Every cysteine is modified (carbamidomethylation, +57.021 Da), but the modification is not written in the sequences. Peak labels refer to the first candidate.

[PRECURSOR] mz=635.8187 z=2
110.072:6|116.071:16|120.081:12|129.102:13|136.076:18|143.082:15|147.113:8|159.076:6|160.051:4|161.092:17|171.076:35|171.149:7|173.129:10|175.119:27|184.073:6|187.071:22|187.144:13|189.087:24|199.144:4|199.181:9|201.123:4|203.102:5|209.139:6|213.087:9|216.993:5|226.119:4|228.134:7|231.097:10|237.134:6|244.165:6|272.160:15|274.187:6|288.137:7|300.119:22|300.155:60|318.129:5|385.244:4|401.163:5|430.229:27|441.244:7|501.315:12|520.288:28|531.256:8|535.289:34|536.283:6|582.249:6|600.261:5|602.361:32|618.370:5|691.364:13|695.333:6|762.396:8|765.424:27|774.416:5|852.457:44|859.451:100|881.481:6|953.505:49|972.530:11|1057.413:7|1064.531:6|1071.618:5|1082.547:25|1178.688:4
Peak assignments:
136.076,Y immonium
161.092,a2
171.076,b2-H2O
175.119,y1
189.087,b2
274.187,y2
300.119,b3-H2O
318.129,b3
401.163,b4-H2O
501.315,y4
602.361,y5
765.424,y6
852.457,y7
953.505,y8
1064.531,y9-H2O
1082.547,y9
Putative IDs:
#1 STETSYTNLVR | near certain, 99%
Calculated mass: 1269.6201 Da; Backbone bonds with an ion: 8 of 10; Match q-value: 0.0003; From protein: RNA helicase (A0A0F7SVN7); Neutral mass: 1269.623 Da

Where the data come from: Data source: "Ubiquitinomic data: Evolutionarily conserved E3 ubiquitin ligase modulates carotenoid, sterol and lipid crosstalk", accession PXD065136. The sample material stems from Phaffia rhodozyma. Conditions of this sample: strain: CBS 6938; material: cells; time: 12 h culture; extract: K-ε-GG ubiquitin remnant peptide enrichment. Protease: trypsin. The instrument was Q Exactive HF-X, and the fragmentation method was HCD.